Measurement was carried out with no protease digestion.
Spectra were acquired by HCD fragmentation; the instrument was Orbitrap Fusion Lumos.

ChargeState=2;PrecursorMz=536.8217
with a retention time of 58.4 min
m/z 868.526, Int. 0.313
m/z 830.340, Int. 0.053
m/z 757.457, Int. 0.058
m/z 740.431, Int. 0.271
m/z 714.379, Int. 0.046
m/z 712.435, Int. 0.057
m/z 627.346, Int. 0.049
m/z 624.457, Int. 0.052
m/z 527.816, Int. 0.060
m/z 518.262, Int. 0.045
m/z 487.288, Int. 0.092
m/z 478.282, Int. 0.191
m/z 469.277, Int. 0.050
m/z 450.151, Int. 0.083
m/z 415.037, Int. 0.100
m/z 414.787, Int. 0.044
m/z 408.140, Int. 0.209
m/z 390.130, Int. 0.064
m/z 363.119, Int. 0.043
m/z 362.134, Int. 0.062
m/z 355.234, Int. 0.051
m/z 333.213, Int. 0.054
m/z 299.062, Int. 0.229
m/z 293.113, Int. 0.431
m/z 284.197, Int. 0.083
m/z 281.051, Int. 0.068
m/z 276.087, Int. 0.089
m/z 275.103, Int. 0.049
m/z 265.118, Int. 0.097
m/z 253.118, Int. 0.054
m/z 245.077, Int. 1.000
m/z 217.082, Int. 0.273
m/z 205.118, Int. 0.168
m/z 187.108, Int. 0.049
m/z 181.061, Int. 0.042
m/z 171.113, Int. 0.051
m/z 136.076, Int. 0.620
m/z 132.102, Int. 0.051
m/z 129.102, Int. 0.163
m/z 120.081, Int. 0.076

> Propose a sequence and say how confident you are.
DEIRLLKSV
How sure: 99%

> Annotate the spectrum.
187.11  y2-H2O
205.12  y2
217.08  a2
245.08  b2
333.21  y3
414.79  y7^2
469.28  b8-H2O^2
478.28  b8^2
527.82  parent-H2O^2
627.35  b5
712.44  a6
740.43  b6
868.53  b7

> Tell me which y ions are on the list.
y2, y3 and y7.

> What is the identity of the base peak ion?
At m/z 245.077 the ion is b2, which denotes the first 2 residues (DE), charge 1+.